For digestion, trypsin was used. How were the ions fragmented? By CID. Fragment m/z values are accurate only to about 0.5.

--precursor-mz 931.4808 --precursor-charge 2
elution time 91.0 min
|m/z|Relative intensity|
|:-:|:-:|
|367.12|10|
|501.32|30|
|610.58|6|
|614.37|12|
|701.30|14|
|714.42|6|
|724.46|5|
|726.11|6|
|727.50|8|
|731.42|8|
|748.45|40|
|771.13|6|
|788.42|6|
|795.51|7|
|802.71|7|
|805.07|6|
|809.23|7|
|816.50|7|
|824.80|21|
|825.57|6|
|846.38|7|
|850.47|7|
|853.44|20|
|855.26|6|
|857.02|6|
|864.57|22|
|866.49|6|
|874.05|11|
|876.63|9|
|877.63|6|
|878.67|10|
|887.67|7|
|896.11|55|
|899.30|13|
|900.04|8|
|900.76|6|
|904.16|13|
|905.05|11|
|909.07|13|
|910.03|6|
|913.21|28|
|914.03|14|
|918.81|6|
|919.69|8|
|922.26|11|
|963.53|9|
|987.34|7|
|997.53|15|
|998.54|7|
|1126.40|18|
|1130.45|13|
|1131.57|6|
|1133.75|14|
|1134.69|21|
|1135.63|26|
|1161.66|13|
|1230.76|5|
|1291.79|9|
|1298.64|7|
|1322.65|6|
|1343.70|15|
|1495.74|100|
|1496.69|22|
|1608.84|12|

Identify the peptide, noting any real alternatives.
1) [Carbamidomethyl]-VPIPSGQYVYSLPNDR - fairly high

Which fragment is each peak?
{"b3+": 367.12, "y4+": 501.32, "y5+": 614.37, "y6+": 701.30, "y13++": 748.45, "y14++": 805.07, "y7-H2O+": 846.38, "y15++": 853.44, "y7+": 864.57, "y8+": 963.53, "b9+": 998.54, "b10+": 1161.66, "b11-H2O+": 1230.76, "b12-H2O+": 1343.70, "y13+": 1495.74, "y13+ iso1": 1496.69, "y14+": 1608.84}

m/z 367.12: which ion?
The peak at m/z 367.12 belongs to b3+, i.e. the first 3 residues (VPI), charge 1+.

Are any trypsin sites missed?
None were missed.